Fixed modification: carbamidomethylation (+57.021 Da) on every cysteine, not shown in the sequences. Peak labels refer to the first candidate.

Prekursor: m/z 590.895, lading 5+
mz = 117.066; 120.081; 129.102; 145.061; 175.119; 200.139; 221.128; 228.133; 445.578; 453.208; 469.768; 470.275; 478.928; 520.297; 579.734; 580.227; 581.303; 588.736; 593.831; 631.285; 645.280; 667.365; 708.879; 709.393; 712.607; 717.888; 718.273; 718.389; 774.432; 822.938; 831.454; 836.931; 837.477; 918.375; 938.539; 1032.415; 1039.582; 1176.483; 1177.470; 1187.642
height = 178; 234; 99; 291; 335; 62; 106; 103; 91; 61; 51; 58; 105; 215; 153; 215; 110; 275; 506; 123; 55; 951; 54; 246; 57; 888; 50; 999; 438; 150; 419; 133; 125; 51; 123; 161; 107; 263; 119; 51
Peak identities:
175.12 y1 +R
453.21 y3 +YD
581.30 y4 +K
709.39 y5 +K
938.54 y7 +TK
469.77 y7^2
1039.58 y8 +T
520.30 y8^2
593.83 y9^2 +F
667.37 y10^2 +F
717.89 y11^2 +T
478.93 y11^3
774.43 y12^2 +L
831.45 y13^2 +N
145.06 b2 +SG
588.74 b12^2
645.28 b13^2 +I
708.88 y11-H2O^2
822.94 y13-NH3^2
579.73 b12-H2O^2
580.23 b12-NH3^2
117.07 a2
200.14 int. NI-CO
228.13 int. NI
120.08 imm. F
718.39 y11^2+i
First choice: SGGGTVYHDMGNINLTFFTTKKKYDR - 99%
Modifications: none | Calculated monoisotopic mass: 2949.4443 Da | Intensity explained: 83% | Protein's organism: Homo sapiens | Residues whose order the peaks leave open: S1-G2, G3-N12, T20-K21, Y24-D25

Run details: Source organism: Homo sapiens. The protease used was trypsin. Tandem mass spectra were obtained by HCD.